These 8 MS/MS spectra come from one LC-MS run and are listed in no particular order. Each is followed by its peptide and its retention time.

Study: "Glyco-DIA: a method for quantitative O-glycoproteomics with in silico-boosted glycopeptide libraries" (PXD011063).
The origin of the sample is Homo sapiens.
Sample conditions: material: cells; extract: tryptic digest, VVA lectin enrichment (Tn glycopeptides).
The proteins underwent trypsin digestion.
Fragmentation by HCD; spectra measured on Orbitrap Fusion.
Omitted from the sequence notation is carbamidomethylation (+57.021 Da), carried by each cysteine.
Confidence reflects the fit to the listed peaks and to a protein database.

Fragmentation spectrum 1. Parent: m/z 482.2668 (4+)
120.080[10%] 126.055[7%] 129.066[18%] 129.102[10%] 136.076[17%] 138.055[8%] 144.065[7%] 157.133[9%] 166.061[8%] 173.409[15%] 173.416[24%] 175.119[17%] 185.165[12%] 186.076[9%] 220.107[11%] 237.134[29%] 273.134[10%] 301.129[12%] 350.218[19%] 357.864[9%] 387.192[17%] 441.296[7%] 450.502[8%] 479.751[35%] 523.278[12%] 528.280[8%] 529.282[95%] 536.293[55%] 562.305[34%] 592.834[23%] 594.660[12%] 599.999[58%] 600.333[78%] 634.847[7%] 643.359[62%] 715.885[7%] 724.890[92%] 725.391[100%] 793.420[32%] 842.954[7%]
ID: GAIVHYTILNNHVYRR
Estimated confidence: 0.99
Assigned peaks: y1 175.119, y7++ 479.751, y8++ 536.293, y8+++ 357.864, y9++ 592.834, y10++ 643.359, y11++ 724.890, y12++ 793.420, y12+++ 529.282, y13++ 842.954, y13+++ 562.305, y14+++ 599.999, b2 129.066, y10-NH3++ 634.847, y11-H2O++ 715.885, internal VH 237.134, internal HY-CO 273.134, internal HY 301.129, internal IVH 350.218, imm. Y 136.076, y14+++ M+1 600.333, y11++ M+1 725.391
Retention time: 77.3 min

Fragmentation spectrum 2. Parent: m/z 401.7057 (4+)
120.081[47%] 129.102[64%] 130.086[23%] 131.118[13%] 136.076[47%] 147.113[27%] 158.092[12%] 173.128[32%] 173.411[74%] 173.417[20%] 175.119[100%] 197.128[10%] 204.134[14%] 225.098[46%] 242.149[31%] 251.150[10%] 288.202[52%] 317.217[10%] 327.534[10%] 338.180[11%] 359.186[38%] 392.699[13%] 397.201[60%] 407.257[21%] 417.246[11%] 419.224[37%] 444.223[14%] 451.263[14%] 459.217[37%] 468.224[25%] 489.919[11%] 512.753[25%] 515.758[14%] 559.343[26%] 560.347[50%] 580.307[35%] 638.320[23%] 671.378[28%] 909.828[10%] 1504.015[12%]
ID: HSLLEHMSLHSGQK
Estimated confidence: 0.99
Assigned peaks: y1 147.113, y4 419.224, y8++ 444.223, y9++ 512.753, b2 225.098, b3 338.180, b4 451.263, b5 580.307, b6++ 359.186, b8++ 468.224, y1-H2O 129.102, y1-NH3 130.086, b8-H2O++ 459.217, b9-H2O++ 515.758, precursor-H2O++++ 397.201
Retention time: 69.7 min

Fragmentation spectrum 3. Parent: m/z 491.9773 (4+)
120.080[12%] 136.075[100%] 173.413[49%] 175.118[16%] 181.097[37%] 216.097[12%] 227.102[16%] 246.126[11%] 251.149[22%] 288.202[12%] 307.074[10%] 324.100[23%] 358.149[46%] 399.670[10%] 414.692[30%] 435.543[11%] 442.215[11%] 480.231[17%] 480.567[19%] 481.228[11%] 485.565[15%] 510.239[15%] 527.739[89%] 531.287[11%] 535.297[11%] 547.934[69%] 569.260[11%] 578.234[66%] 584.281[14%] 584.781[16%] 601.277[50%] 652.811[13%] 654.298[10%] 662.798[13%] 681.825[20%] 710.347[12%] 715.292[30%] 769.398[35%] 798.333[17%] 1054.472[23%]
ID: YCLSHHLPEIHGCGER
Estimated confidence: 0.99
Assigned peaks: y1 175.118, y3++ 181.097, y5 578.234, y6 715.292, y6++ 358.149, y7++ 414.692, y9 1054.472, y9++ 527.739, y10++ 584.281, y11++ 652.811, y11+++ 435.543, y12+++ 481.228, y13+++ 510.239, y14+++ 547.934, y15+++ 601.277, b2 324.100, b6 798.333, b6++ 399.670, b9++ 569.260, internal PE 227.102, internal HL 251.149, imm. Y 136.075, y10++ M+1 584.781
Retention time: 70.0 min

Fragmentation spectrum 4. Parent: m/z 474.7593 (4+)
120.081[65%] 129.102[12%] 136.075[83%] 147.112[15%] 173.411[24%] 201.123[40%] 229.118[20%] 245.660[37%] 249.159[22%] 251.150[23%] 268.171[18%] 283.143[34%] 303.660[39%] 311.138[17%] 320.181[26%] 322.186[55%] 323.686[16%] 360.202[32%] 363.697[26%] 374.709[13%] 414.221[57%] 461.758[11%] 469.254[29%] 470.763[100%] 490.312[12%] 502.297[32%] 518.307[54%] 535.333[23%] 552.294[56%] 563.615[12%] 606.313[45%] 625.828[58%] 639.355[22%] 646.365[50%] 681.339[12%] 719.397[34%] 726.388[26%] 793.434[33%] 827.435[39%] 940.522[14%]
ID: ALHPVQFYLTSHGGQLK
Estimated confidence: 0.99
Assigned peaks: y1 147.112, y5 502.297, y6 639.355, y6++ 320.181, y7 726.388, y7++ 363.697, y8 827.435, y8++ 414.221, y9 940.522, y9++ 470.763, y10++ 552.294, y11++ 625.828, b3 322.186, b5 518.307, b6 646.365, b6++ 323.686, b7 793.434, y1-H2O 129.102, y9-H2O++ 461.758, y12-NH3++ 681.339, a5 490.312, internal LH 251.150, internal FY-CO 283.143, internal FY 311.138, imm. F 120.081, imm. Y 136.075
Retention time: 103.9 min

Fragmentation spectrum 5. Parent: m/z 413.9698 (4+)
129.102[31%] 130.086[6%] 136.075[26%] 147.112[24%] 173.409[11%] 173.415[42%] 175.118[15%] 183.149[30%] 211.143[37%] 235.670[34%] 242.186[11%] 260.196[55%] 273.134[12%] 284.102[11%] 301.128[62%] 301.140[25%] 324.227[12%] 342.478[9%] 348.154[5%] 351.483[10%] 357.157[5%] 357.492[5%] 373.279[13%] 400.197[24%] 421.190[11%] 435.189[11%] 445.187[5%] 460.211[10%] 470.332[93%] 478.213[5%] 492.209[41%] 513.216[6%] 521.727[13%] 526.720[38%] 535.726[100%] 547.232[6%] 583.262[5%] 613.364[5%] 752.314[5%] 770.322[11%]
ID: YHVM[Oxidation]ANHNSLPILK
Estimated confidence: 0.99
Assigned peaks: y1 147.112, y2 260.196, y3 373.279, y4 470.332, y4++ 235.670, b2 301.128, b3 400.197, b4 547.232, b7++ 435.189, b8++ 492.209, b9++ 535.726, y1-H2O 129.102, y1-NH3 130.086, y2-H2O 242.186, b9-H2O++ 526.720, b10-H2O++ 583.262, a2 273.134, internal LP-CO 183.149, internal LP 211.143, internal LPI 324.227, imm. Y 136.075
Retention time: 72.1 min

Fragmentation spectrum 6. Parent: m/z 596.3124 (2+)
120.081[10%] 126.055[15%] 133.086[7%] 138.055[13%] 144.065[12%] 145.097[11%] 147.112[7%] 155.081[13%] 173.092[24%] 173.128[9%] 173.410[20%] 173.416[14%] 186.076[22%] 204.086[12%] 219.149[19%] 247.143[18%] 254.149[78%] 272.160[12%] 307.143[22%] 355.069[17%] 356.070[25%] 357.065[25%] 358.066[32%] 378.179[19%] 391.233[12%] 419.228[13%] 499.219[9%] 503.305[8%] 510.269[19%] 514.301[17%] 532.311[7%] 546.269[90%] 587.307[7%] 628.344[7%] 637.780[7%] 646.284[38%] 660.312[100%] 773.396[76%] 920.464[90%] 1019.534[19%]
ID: ATVFLNPAACK
Estimated confidence: 0.99
Assigned peaks: y1 147.112, y2 307.143, y3 378.179, y5 546.269, y6 660.312, y7 773.396, y8 920.464, y9 1019.534, y9++ 510.269, b2 173.092, b3 272.160, b4 419.228, b5 532.311, b2-H2O 155.081, b3-H2O 254.149, b5-H2O 514.301, b6-H2O 628.344, a2 145.097, a4 391.233, precursor-H2O++ 587.307, internal VF-CO 219.149, internal VF 247.143, imm. F 120.081
Retention time: 75.8 min

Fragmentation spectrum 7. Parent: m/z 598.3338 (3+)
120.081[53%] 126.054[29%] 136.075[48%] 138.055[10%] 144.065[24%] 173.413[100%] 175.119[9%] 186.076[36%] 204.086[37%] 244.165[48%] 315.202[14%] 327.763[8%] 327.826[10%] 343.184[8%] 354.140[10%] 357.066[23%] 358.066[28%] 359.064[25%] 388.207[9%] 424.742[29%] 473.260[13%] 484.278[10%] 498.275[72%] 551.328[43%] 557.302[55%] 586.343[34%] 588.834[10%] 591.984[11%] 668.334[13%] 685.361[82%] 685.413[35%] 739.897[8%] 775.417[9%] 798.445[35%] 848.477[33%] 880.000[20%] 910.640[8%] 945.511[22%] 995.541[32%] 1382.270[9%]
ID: LHHVVVYFIQNQAPK
Estimated confidence: 0.99
Assigned peaks: y2 244.165, y3 315.202, y5 557.302, y6 685.361, y6++ 343.184, y7 798.445, y8 945.511, y8++ 473.260, b3 388.207, b5 586.343, b6 685.413, b7 848.477, b7++ 424.742, b8 995.541, b8++ 498.275, b12++ 739.897, b13++ 775.417, y6-NH3 668.334, imm. F 120.081, imm. Y 136.075
Retention time: 98.1 min

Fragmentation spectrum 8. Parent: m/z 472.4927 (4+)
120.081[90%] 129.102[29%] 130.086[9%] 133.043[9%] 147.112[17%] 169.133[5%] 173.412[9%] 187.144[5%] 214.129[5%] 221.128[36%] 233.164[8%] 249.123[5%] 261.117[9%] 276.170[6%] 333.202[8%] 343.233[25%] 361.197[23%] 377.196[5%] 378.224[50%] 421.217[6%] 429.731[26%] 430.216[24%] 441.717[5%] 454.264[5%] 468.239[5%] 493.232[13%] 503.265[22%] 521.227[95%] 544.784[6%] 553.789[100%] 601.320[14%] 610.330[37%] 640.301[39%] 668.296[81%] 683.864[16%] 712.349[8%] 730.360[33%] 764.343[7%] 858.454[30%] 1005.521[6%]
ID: RGFCFITFKEEEPVK
Estimated confidence: 0.99
Assigned peaks: y1 147.112, y3 343.233, y5 601.320, y6 730.360, y7 858.454, y7++ 429.731, y8 1005.521, y8++ 503.265, y9++ 553.789, y10++ 610.330, y11++ 683.864, b2 214.129, b3 361.197, b4 521.227, b4++ 261.117, b5 668.296, b7++ 441.717, y1-H2O 129.102, y1-NH3 130.086, y4-H2O 454.264, y6-H2O 712.349, y7-NH3++ 421.217, y9-H2O++ 544.784, a3 333.202, a4 493.232, a5 640.301, precursor-NH3++++ 468.239, internal TF-CO 221.128, internal TF 249.123, internal FK 276.170, imm. F 120.081, imm. C(cam) 133.043
Retention time: 101.6 min